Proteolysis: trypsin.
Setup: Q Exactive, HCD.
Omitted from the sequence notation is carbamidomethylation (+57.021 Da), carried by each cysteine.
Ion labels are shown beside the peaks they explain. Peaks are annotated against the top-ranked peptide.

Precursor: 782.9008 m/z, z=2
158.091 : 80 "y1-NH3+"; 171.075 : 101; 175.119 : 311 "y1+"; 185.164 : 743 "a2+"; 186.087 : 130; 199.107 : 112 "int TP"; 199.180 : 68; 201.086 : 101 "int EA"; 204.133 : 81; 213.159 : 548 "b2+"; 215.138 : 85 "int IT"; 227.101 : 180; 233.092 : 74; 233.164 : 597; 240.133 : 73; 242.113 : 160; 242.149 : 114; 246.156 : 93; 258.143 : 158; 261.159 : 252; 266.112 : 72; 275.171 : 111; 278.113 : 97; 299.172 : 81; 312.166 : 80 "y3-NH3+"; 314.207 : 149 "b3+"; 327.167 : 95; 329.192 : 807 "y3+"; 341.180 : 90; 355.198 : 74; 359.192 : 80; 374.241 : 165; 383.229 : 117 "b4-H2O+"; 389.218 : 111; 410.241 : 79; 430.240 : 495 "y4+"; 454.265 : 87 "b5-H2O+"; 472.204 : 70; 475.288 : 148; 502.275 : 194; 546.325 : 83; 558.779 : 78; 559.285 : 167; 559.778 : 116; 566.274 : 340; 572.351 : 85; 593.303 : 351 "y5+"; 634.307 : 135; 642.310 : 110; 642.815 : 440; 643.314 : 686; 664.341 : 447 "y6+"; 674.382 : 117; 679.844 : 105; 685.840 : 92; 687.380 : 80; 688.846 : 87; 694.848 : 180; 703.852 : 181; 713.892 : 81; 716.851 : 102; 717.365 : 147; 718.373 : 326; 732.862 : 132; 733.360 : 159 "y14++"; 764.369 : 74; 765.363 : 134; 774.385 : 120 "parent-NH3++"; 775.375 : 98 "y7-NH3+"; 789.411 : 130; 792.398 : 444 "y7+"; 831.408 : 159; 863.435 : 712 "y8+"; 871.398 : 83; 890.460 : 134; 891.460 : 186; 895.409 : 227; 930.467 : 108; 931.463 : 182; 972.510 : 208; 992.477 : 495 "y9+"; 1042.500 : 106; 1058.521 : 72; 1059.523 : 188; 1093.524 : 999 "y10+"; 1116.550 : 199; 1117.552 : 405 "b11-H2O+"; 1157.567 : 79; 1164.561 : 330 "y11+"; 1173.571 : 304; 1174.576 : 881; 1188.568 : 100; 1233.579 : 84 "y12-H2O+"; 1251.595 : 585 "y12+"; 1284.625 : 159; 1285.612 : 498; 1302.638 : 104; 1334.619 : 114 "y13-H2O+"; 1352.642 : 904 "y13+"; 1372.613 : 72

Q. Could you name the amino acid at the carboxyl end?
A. R, arginine.

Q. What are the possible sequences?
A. VITSATEAQAYTPGR
Probability: 99%
Another precursor seems to contribute: FLQGPETDQATVQK (2+, m/z 781.40): b2+ 261.159, y2+ 275.171, y3+ 374.241, b3+ 389.218, y4+ 475.288, y5+ 546.325, y6+ 674.382, y7+ 789.411, y8+ 890.460, y10+ 1116.550, y11+ 1173.571